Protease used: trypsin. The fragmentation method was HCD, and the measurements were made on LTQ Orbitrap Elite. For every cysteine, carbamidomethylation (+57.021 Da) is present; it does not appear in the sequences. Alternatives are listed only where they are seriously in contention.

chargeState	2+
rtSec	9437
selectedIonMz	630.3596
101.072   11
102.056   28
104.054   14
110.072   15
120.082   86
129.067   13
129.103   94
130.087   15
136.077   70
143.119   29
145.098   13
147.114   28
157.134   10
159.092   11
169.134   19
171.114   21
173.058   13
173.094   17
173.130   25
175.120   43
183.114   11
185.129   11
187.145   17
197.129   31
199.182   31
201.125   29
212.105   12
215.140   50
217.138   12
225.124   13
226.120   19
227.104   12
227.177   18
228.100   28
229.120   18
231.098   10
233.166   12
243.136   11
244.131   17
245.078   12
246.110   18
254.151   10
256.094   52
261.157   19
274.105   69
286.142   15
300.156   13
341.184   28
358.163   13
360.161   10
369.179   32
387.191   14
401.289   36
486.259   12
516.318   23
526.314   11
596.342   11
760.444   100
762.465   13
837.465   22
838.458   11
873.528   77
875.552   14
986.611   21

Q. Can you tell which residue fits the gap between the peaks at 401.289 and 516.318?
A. Here the gap is 115.029, a match for aspartate (D) with its residue mass of 115.027.

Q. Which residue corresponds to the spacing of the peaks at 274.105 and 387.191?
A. Between the peaks lies a gap of 113.086, matching leucine or isoleucine (L/I), for which the residue mass is 113.084.

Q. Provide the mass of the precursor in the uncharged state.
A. In daltons, 1258.705, from (m/z − 1.00728) × 2.

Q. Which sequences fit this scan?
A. DGTLLMLDILR
How sure: 99%
Other contenders: none

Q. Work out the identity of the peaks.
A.
mz,ion
760.44,y6+
873.53,y7+
274.11,b3+
256.09,b3-H2O+
175.12,y1+
401.29,y3+
369.18,b4-H2O+
516.32,y4+
986.61,y8+
246.11,a3+
387.19,b4+
104.05,M immonium
173.06,b2+
360.16,internal MLD

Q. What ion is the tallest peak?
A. It is y6+ at m/z 760.444: the last 6 residues (MLDILR), charge 1+.

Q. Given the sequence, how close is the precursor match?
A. With a calculated m/z of 630.3550, the error comes to +7.2 ppm.

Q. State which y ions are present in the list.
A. y1, y3, y4, y6, y7 and y8.